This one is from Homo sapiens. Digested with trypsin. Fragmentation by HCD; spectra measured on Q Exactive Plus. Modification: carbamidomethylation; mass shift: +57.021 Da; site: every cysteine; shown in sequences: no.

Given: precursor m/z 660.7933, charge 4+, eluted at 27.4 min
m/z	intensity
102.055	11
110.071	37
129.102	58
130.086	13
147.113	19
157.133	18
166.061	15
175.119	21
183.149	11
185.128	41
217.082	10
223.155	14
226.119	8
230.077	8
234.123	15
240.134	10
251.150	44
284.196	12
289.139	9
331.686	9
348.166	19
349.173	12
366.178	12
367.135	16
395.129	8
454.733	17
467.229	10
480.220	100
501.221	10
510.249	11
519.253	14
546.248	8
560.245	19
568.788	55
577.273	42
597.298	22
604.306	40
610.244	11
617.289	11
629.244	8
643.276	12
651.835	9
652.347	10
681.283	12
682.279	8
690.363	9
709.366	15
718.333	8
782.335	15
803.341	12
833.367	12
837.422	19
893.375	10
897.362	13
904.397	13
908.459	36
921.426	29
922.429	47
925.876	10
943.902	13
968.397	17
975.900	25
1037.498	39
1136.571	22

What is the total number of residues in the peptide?
The peptide is 23 residues long.

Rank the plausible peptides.
* LHDNPLTDENKEHEADTANM[+15.9949]SDK (confidence 99%)

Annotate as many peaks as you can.
102.055 imm(E)
110.071 imm(H)
129.102 y1-H2O
130.086 y1-NH3
147.113 y1
223.155 a2
251.150 b2
289.139 b5^2
348.166 b3-H2O
349.173 y3
366.178 b3
367.135 HDN internal
480.220 b4
546.248 y5-CH4SO
560.245 b5-NH3
577.273 b5
610.244 y5
617.289 y6-CH4SO
681.283 y6
682.279 y12^2
690.363 b6
718.333 y7-CH4SO
782.335 y7
803.341 y14^2
833.367 y8-CH4SO
897.362 y8
904.397 y9-CH4SO
943.902 y17-CH4SO^2
968.397 y9
975.900 y17^2
Probable second peptide in the scan: IAVEAQNKYER [z=2] - y1 175.119, b2 185.128, b3 284.196, y5 709.366, y6 837.422, y7 908.459, y8 1037.498, y9 1136.571